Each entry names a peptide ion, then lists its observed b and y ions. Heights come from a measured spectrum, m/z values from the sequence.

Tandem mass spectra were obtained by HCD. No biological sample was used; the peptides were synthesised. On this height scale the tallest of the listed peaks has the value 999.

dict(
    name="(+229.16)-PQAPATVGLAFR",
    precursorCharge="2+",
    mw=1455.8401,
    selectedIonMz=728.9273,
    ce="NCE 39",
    mzs=[175.119, 322.187, 393.224, 455.282, 506.309, 526.319, 563.330, 662.398, 694.409, 763.446, 795.456, 834.483, 894.525, 931.536, 951.546, 1002.573, 1064.630, 1130.632, 1135.667, 1282.736],
    intensities=[679, 80, 90, 909, 40, 779, 120, 80, 180, 50, 370, 100, 160, 999, 490, 290, 160, 140, 130, 240],
    assignment=["y1", "y2", "y3", "b2", "y4", "b3", "y5", "y6", "b5", "y7", "b6", "y8", "b7", "y9", "b8", "y10", "b9", "y11", "b10", "b11"]
)

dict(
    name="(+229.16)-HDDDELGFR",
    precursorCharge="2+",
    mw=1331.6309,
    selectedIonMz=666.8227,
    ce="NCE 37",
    mzs=[175.119, 322.187, 356.659, 367.229, 379.209, 421.180, 477.722, 482.256, 492.293, 506.233, 597.283, 621.336, 712.310, 736.362, 841.353, 851.389, 954.437, 966.416, 1011.458],
    intensities=[799, 90, 240, 300, 160, 280, 40, 420, 679, 70, 490, 999, 809, 749, 689, 559, 200, 440, 350],
    assignment=["y1", "y2", "b4^2", "b1", "y3", "b5^2", "b6^2", "b2", "y4", "b7^2", "b3", "y5", "b4", "y6", "b5", "y7", "b6", "y8", "b7"]
)

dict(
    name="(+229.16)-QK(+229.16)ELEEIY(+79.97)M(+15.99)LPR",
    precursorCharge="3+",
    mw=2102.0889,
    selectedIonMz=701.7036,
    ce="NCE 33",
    mzs=[175.119, 272.172, 358.229, 385.256, 422.768, 479.310, 543.832, 608.353, 664.895, 775.321, 786.410, 859.927, 873.441, 888.405, 916.469, 964.996, 1259.574],
    intensities=[270, 839, 210, 100, 869, 629, 999, 829, 629, 90, 440, 370, 80, 90, 200, 210, 70],
    assignment=["y1", "y2", "b1", "y3", "b3^2", "b4^2", "b5^2", "b6^2", "b7^2", "y5", "b8^2", "b9^2", "y11^2", "y6", "b10^2", "b11^2", "y9"]
)

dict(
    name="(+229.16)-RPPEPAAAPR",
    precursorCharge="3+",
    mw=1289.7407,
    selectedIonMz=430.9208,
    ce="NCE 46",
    mzs=[175.119, 272.172, 291.672, 343.209, 355.213, 386.271, 403.740, 414.246, 439.258, 474.777, 485.283, 582.336, 711.378, 808.431, 877.509, 905.484],
    intensities=[999, 403, 75, 164, 328, 179, 388, 522, 492, 164, 522, 939, 104, 149, 89, 164],
    assignment=["y1", "y2", "y6^2", "y3", "b4^2", "b1", "b5^2", "y4", "b6^2", "b7^2", "y5", "y6", "y7", "y8", "b6", "y9"]
)

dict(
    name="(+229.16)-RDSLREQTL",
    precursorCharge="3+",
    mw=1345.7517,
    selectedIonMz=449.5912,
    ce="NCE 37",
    mzs=[132.102, 193.639, 233.150, 251.153, 294.669, 351.211, 386.271, 429.261, 493.783, 501.298, 557.812, 588.330, 608.336, 646.352, 701.414, 759.436, 846.468, 961.495],
    intensities=[448, 218, 253, 746, 126, 103, 34, 103, 999, 46, 126, 34, 23, 57, 34, 46, 184, 46],
    assignment=["y1", "b1^2", "y2", "b2^2", "b3^2", "b4^2", "b1", "b5^2", "b6^2", "b2", "b7^2", "b3", "b8^2", "y5", "b4", "y6", "y7", "y8"]
)

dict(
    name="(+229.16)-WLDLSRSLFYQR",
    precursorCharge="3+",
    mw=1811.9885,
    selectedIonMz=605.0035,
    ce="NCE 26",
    mzs=[175.119, 416.250, 466.241, 500.793, 528.783, 544.309, 585.325, 600.851, 613.309, 644.361, 674.385, 726.393, 755.916, 813.425, 819.946],
    intensities=[90, 10, 20, 60, 10, 20, 999, 20, 30, 500, 70, 20, 70, 50, 130],
    assignment=["y1", "b1", "y3", "b6^2", "y8^2", "b7^2", "y9^2", "b8^2", "y4", "b3", "b9^2", "y5", "b10^2", "y6", "b11^2"]
)

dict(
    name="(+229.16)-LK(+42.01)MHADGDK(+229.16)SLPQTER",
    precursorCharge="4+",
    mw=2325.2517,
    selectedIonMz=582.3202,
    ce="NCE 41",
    mzs=[175.119, 257.184, 304.162, 315.664, 343.254, 391.233, 405.209, 426.752, 484.265, 499.615, 512.776, 513.360, 528.625, 533.268, 566.320, 570.289, 594.351, 630.321, 644.400, 651.864, 680.375, 737.889, 743.405, 773.407, 781.459, 830.437, 841.937, 967.523, 1139.572],
    intensities=[400, 110, 40, 20, 220, 320, 80, 60, 150, 80, 40, 999, 150, 40, 60, 110, 280, 420, 579, 20, 290, 210, 70, 260, 40, 100, 60, 20, 20],
    assignment=["y1", "b2^2", "y2", "y5^2", "b1", "b4^2", "y3", "b5^2", "b6^2", "b9^3", "b7^2", "b2", "b10^3", "y4", "b11^3", "b8^2", "y8^2", "y5", "b3", "y9^2", "y10^2", "y11^2", "y6", "y12^2", "b4", "y7", "y13^2", "b6", "b8"]
)